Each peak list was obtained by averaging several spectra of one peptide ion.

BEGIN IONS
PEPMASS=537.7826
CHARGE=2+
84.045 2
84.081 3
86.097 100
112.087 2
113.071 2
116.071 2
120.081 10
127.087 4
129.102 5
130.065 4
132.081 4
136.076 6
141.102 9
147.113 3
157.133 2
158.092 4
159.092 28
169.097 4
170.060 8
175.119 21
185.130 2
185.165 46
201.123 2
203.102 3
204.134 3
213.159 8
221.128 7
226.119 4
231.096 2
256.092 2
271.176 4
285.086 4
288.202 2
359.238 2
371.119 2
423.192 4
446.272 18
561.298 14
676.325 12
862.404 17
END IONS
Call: IVWDDSALR
Conf.: very high, 99%
Other possibilities: none
PTMs: none
Chemical formula: C48H75N13O15
Theoretical neutral mass: 1073.5506 Da
Explained intensity: 75%
Bonds covered: 7 of 8
Residues whose order the peaks leave open: I1-V2
Fragment matches:
* 86.10 = imm L/I
* 185.17 = a2
* 159.09 = imm W
* 175.12 = y1
* 446.27 = y4
* 862.40 = y7
* 561.30 = y5
* 676.33 = y6
* 213.16 = b2
* 423.19 = y7-NH3^2
* 271.18 = y2-NH3
* 158.09 = y1-NH3
* 157.13 = AL-CO internal
* 359.24 = y3
* 112.09 = imm R-NH3
* 288.20 = y2
* 185.13 = AL internal

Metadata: Biological source: Escherichia coli. The peptide ions were fragmented by HCD.